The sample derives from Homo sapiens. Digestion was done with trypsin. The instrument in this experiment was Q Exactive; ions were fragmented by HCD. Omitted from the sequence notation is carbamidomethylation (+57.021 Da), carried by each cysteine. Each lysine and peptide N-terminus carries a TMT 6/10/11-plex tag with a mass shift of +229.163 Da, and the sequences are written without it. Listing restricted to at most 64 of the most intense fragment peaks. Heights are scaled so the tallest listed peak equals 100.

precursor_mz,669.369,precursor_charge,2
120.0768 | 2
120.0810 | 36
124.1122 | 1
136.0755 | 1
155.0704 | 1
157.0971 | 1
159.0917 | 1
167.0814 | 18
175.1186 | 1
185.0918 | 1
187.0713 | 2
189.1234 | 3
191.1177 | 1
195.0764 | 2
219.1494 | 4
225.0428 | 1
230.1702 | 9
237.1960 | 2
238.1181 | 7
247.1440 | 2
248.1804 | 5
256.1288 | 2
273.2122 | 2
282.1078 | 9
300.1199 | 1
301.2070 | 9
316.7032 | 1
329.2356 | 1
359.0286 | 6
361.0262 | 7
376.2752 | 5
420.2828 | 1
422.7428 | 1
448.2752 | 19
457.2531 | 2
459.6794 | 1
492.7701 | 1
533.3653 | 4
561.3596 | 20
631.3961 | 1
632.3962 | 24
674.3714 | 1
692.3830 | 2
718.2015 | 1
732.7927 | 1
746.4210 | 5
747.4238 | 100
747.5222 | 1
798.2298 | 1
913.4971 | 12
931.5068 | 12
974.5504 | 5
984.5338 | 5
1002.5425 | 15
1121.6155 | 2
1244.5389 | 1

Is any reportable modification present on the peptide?
The answer is no.

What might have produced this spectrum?
AFLADPSAFVA
Posterior probability: 0.99

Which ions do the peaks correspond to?
immonium F 120.0810
int PS-CO 157.0971
int PS-H2O 167.0814
int PS 185.0918
int AD 187.0713
y2 189.1234
int FV-CO 219.1494
cleaved tag 230.1702
int PSA-H2O 238.1181
int FV 247.1440
int PSA 256.1288
a1 273.2122
int DPS-H2O 282.1078
int DPS 300.1199
b1 301.2070
a2 420.2828
b2 448.2752
a3 533.3653
b3 561.3596
b4 632.3962
b5 747.4238
b7-H2O 913.4971
b7 931.5068
a8 974.5504
b8-H2O 984.5338
b8 1002.5425

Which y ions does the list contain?
y2.

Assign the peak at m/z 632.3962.
That's b4 at m/z 632.3962, in other words the first 4 residues (AFLA), charge 1+.

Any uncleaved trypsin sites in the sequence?
Zero.

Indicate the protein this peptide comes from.
Putative ribosomal protein uL10-like (RPLP0P6, Q8NHW5), residues 267 to 277 (shared; other genes: 1).